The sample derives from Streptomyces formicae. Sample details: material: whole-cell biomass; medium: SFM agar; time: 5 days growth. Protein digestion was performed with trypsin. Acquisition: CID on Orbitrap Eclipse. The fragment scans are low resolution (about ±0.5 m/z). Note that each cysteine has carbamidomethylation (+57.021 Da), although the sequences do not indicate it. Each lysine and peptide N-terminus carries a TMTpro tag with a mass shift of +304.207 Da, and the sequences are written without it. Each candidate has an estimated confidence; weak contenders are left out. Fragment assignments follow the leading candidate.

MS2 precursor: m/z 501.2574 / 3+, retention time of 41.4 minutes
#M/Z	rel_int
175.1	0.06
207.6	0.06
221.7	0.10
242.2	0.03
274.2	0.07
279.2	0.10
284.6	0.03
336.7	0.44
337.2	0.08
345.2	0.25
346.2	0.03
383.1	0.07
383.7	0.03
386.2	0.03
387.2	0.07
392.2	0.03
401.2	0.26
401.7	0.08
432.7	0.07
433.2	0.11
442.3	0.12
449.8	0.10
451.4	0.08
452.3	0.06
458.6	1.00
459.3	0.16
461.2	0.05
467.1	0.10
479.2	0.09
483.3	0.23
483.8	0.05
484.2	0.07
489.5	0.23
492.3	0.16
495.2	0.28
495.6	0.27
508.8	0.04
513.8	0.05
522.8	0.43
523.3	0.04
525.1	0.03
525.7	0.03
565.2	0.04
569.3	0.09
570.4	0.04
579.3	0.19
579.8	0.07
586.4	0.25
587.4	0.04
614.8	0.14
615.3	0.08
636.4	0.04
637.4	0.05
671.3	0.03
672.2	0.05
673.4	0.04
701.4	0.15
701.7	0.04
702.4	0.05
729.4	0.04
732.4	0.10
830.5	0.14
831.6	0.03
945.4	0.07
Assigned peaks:
175.1  y(1) +R
274.2  y(2) +V
345.2  y(3) +A
586.4  y(5) +QL
701.4  y(6) +D
830.5  y(7) +E
945.4  y(8) +D
442.3  b(1) +H
221.7  b(1)(2+)
279.2  b(2)(2+) +D
336.7  b(3)(2+) +D
401.2  b(4)(2+) +E
458.6  b(5)(2+) +D
522.8  b(6)(2+) +Q
579.3  b(7)(2+) +L
614.8  b(8)(2+) +A
569.3  y(5)-NH3
449.8  b(5)-H2O(2+)
495.2  precursor-H2O(3+)
587.4  y(5) 13C
831.6  y(7) 13C
Putative peptide: HDDEDQLAVR 99%
Formula: C56[13C]7H101N17[15N]2O23
Monoisotopic mass: 1500.7493 Da
Precursor error: +0.7 ppm
Cleavages seen: 9 of 9
From protein: Malonyl CoA-acyl carrier protein transacylase (KY5_7334, A0A291QLB3)
Position in protein: 1865-1874
Order not shown by the fragments: none